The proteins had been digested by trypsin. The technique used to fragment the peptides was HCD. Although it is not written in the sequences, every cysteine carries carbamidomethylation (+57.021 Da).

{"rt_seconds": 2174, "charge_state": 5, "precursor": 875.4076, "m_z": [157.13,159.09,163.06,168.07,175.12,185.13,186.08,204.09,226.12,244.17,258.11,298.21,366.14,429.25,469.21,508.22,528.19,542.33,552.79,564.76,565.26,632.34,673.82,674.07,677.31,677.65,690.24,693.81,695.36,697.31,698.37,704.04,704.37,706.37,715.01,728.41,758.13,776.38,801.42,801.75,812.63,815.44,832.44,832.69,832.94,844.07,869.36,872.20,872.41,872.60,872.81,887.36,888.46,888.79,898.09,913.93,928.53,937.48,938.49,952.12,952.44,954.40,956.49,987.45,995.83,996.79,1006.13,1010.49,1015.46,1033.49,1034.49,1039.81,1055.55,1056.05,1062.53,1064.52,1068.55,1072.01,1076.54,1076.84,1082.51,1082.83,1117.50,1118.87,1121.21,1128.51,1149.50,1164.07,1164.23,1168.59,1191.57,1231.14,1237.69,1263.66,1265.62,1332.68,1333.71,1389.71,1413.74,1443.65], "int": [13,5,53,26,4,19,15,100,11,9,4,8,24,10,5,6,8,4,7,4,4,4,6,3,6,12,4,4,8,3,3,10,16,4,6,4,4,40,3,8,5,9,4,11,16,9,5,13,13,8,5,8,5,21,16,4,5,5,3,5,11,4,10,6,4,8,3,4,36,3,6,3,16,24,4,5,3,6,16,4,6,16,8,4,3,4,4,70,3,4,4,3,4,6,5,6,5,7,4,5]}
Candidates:
1) ENSRPMGDQIQEPESEHGSEPDFLHNPQMQISWLGQPK | 0.90
Theoretical neutral mass: 4371.9913 Da
Mass error: +2.3 ppm
Matched intensity: 12%
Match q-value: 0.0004
Observed mass: 4372.002 Da
Order not shown by the fragments: E1-D8, P13-E20, P21-Q30, G35-Q36, P37-K38
Peak annotations: {"1082.83": "y28^3+i", "429.25": "y4", "815.44": "y7", "244.17": "y2", "996.79": "y26^3", "887.36": "b8", "1082.51": "y28^3", "508.22": "b9^2", "469.21": "b4-H2O", "928.53": "y8", "869.36": "b8-H2O", "159.09": "Imm-W", "565.26": "b10^2+i", "1128.51": "b10", "728.41": "y6", "564.76": "b10^2", "542.33": "y5", "697.31": "b6-H2O", "1039.81": "y27^3", "1068.55": "y18^2", "698.37": "y12-NH3^2"}